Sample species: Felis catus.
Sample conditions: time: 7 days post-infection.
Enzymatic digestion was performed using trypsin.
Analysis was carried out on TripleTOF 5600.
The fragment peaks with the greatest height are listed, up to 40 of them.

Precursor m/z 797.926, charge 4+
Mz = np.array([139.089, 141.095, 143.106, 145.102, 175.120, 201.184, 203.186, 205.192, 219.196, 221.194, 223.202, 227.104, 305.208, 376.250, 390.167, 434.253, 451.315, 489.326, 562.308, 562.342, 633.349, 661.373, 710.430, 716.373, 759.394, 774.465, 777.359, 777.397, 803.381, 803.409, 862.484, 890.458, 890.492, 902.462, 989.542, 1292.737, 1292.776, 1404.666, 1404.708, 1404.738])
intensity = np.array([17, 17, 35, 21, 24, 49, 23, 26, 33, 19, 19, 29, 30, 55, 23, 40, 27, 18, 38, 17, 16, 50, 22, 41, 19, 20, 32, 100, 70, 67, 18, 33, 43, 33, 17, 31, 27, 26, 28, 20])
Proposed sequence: [+304.2054]-EQASGIVSFEK[+304.2054]PEYLVSGGEQVAR
Est. probability: 90%
Next best: n/a
Intensity explained: 40%
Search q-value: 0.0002
From protein: Integrin beta (ITGB4, A0ABI8ACR6)
Position in protein: 987-1010
Organism: Felis catus
Interpreted peaks:
mz,ion
175.120,y(1)
716.373,y(7)
803.409,y(8)
902.462,y(9)
1404.708,y(13)
434.253,b(1)
562.308,b(2)
633.349,b(3)
777.397,b(5)
890.492,b(6)
989.542,b(7)
759.394,b(5)-H2O
862.484,a(6)
390.167,internal PEY